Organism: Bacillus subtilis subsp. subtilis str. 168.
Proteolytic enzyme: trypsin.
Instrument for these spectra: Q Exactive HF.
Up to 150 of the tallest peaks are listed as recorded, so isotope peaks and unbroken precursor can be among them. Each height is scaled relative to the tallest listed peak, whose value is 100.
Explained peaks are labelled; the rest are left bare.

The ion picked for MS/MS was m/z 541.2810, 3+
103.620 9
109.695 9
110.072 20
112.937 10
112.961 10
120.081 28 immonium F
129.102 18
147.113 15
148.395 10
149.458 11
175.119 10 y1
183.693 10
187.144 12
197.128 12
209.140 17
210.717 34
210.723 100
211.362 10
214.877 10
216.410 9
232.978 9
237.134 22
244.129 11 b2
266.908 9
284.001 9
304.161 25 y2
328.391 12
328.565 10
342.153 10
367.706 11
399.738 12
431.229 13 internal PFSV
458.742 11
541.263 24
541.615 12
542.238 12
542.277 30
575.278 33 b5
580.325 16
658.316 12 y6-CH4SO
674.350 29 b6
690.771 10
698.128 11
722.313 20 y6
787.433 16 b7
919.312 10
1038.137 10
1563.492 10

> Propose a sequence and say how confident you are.
KDPFSVLIM[Oxidation]GVDER, probability 99%

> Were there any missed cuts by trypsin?
1 missed, following K1.

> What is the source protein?
Polyisoprenyl-teichoic acid--peptidoglycan teichoic acid transferase TagU (tagU, Q02115), residues 64 to 77 (shared; other genes: 1).

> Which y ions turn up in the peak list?
y1, y2 and y6.

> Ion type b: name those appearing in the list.
b2, b5, b6 and b7.